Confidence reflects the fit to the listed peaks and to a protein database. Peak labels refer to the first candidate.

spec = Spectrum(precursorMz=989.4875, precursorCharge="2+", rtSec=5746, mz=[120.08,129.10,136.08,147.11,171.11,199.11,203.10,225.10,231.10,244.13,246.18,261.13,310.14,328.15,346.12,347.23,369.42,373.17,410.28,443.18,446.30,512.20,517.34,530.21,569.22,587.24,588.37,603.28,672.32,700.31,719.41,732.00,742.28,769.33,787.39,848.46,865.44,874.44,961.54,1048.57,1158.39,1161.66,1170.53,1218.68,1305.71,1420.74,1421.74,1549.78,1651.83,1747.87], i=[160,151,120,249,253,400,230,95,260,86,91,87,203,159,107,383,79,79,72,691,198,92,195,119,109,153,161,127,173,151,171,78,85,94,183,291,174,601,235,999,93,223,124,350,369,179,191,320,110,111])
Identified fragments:
m/z 129.10: y1-H2O+
m/z 147.11: y1+
m/z 171.11: int(GI)
m/z 199.11: int(PT)
m/z 203.10: a2+
m/z 231.10: b2+
m/z 246.18: y2+
m/z 310.14: b3-H2O+
m/z 328.15: b3+
m/z 346.12: int(TED)
m/z 347.23: y3+
m/z 443.18: int(PTED)
m/z 446.30: y4+
m/z 517.34: y5+
m/z 587.24: int(PTEDSG)
m/z 588.37: y6+
m/z 719.41: y7+
m/z 848.46: y8+
m/z 865.44: y17-H2O++
m/z 874.44: y17++
m/z 961.54: y9+
m/z 1048.57: y10+
m/z 1161.66: y11+
m/z 1218.68: y12+
m/z 1305.71: y13+
m/z 1420.74: y14+
m/z 1421.74: y14+ isotope
m/z 1549.78: y15+
m/z 1747.87: y17+
Suggested sequence: TEPTEDSGISLEMAAVTVK (prob. 99%)
Mods: none | Molecular formula: C83H140N20O33S | Theoretical neutral mass: 1976.9612 Da | Cleavages seen: 17 of 18 | Measured neutral mass: 1976.960 Da | Order taken from the database: T1-E2

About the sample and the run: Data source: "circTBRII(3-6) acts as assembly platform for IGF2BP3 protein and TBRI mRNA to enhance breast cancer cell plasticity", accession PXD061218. In terms of species, the sample is from Homo sapiens. Sample conditions: strain: MDA-MB-231; material: cell lysate; extract: RNA pull-down with biotinylated antisense probe, on-bead tryptic digest. Cleavage enzyme: trypsin. Fragment spectra were generated by HCD and measured on Orbitrap Exploris 480.